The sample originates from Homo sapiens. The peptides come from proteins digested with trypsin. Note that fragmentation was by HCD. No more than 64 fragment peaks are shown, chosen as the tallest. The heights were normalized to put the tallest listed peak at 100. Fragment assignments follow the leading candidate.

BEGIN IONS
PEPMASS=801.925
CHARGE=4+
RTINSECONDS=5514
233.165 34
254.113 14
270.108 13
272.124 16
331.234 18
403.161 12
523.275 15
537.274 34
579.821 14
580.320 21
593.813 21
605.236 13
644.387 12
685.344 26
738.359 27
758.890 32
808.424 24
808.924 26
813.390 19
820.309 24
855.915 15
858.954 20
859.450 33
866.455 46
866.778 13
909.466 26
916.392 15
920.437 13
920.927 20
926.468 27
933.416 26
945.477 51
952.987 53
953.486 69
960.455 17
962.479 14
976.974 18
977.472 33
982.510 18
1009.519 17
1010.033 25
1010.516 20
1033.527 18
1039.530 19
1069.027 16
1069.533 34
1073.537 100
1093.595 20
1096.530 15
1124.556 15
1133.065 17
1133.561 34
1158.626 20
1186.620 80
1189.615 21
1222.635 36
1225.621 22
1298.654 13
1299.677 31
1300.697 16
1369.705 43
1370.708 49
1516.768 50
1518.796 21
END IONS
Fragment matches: 331.234 -> y(3) +ALK; 738.359 -> y(6) +YED; 866.455 -> y(7) +K; 1093.595 -> y(9) +NI; 1222.635 -> y(10) +E; 1369.705 -> y(11) +F; 685.344 -> y(11)^2; 1516.768 -> y(12) +F; 758.890 -> y(12)^2; 808.424 -> y(13)^2 +V; 858.954 -> y(14)^2 +T; 909.466 -> y(15)^2 +T; 952.987 -> y(16)^2 +S; 1009.519 -> y(17)^2 +L; 644.387 -> b(5); 945.477 -> b(8) +EGD; 1073.537 -> b(9) +Q; 537.274 -> b(9)^2; 1186.620 -> b(10) +L; 593.813 -> b(10)^2; 982.510 -> b(17)-H2O^2; 1370.708 -> b(23)-H2O^2; 233.165 -> a(2); 1158.626 -> a(10); 808.924 -> y(13)^2 M+1; 859.450 -> y(14)^2 M+1; 953.486 -> y(16)^2 M+1
Possible sequences:
#1 LFNLREGDQLLSTTVFFENIKYEDALK with an M+1 precursor [0.90]
Modified residues: none; Formula: C147H227N35O45; Monoisotopic mass: 3202.6550 Da; Share of listed intensity explained: 58%; Bonds covered: 15 of 26; Source protein: Protein AHNAK2 (AHNAK2, Q8IVF2); Residues: 150-176; Taxon: Homo sapiens; Precursor neutral mass: 3203.671 Da (M+1 peak); Order taken from the database: L1-R5, E6-D8, N19-I20, Y22-D24, A25-K27